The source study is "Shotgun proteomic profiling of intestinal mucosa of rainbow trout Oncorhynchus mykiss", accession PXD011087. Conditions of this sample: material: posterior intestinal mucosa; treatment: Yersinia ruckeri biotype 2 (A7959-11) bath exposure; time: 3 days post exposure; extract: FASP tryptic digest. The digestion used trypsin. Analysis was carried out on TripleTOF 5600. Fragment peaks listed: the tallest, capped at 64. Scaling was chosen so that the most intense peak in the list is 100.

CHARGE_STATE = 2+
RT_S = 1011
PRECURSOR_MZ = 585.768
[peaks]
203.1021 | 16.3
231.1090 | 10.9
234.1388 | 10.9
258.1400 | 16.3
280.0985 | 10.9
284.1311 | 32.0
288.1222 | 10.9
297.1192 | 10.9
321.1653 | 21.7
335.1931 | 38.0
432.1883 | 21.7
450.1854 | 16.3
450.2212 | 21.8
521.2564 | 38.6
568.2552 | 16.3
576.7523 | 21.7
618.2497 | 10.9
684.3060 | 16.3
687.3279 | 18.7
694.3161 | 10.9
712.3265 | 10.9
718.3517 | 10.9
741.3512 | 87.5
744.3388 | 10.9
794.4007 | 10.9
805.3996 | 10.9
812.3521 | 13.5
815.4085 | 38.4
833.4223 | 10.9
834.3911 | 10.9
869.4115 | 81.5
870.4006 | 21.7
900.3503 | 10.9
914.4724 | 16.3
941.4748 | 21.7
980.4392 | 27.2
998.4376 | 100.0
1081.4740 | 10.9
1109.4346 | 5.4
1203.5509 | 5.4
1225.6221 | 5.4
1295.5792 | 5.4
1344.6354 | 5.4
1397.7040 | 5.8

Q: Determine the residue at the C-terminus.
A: K, that is, lysine.

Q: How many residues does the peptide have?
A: It has 12 residues.

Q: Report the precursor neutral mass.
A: Subtract 1.00728 from the m/z and multiply the result by 2: 1169.521 Da.

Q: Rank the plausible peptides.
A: ATEGAGYADTSK [firm]

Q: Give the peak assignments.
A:
288.1222 int(TEG)
335.1931 y3
450.2212 y4
521.2564 y5
576.7523 p-H2O^2
741.3512 y7
869.4115 y9
980.4392 y10-H2O
998.4376 y10
1081.4740 y11-H2O